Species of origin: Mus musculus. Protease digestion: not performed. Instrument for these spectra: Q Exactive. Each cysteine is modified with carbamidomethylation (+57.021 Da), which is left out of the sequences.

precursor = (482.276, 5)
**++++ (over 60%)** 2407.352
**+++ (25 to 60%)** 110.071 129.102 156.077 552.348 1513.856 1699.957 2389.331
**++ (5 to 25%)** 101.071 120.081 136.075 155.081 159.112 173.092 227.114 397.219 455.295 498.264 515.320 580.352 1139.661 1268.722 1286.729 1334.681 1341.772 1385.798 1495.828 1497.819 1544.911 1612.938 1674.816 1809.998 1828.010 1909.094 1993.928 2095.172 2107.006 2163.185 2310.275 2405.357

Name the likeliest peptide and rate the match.
PSKGPLQSVQVFGRKKTATAVAH (very high)

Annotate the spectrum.
precursor+ (2407.352), y(1)+ (156.077), y(16)+ (1699.957), y(14)+ (1513.856), imm(H) (110.071), y(12)+ (1286.729), y(13)+ (1385.798), y(2)+ (227.114), y(17)-H2O+ (1809.998), y(20)+ (2095.172), y(11)+ (1139.661), imm(Q) (101.071), imm(F) (120.081), y(15)+ (1612.938), y(17)+ (1828.010), y(4)+ (397.219), internal-TA (173.092), y(5)+ (498.264), internal-GP (155.081)